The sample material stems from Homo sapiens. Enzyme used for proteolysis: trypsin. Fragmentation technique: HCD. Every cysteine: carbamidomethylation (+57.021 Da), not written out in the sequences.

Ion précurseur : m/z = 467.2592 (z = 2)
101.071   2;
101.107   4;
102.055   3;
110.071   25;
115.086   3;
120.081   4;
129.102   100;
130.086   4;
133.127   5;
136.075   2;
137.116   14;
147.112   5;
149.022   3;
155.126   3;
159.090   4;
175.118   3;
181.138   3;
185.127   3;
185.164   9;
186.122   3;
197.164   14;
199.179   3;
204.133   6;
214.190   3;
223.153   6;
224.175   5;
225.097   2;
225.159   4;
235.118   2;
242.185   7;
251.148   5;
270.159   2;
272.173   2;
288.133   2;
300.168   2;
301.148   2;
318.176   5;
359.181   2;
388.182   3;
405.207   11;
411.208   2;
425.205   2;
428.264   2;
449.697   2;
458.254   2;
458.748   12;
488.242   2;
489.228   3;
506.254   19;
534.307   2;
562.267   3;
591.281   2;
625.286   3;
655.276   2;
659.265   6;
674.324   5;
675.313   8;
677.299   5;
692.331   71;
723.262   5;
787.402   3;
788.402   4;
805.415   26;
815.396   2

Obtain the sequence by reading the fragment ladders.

With m/z 467.2592 and charge 2+, the precursor has a neutral mass of 932.504 Da.

y series, reading in from the C-terminus, initial value water plus a proton (19.018):
y1 147.112: +128.094 = K
y2 204.133: +57.021 = G
y3 318.176: +114.043 = N
y4 405.207: +87.031 = S
y5 506.254: +101.047 = T
y6 692.331: +186.077 = W
y7 805.415: +113.084 = L/I
Interval from the last y ion to the full peptide (MH+): 128.10 = K

b series, read from the N-terminus, beginning at a proton (1.007):
b2 242.185: +241.178 = possibly K + L/I
b3 428.264: +186.079 = W
b? 787.402: +359.138 = residues not identified by this step
Spacing between the final b ion and MH+ minus water: 128.10 = K

It matches KIWTSNGK, which is 932.508 Da by calculation. Note that the steps do not separate L from I.

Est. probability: 99%
Identified fragments: {"y1": 147.112, "y2": 204.133, "y3": 318.176, "y4": 405.207, "y5": 506.254, "y6": 692.331, "y7": 805.415, "b2": 242.185, "b3": 428.264, "b7": 787.402, "y1-H2O": 129.102, "y1-NH3": 130.086, "y2-H2O": 186.122, "y3-NH3": 301.148, "y4-NH3": 388.182, "y5-H2O": 488.242, "y5-NH3": 489.228, "y6-H2O": 674.324, "b2-H2O": 224.175, "b2-NH3": 225.159, "a1": 101.107, "a2": 214.190, "precursor-H2O 2+": 458.254, "precursor-NH3 2+": 458.748, "internal IW-CO": 272.173, "internal WT": 288.133, "internal IW": 300.168, "W immonium": 159.090}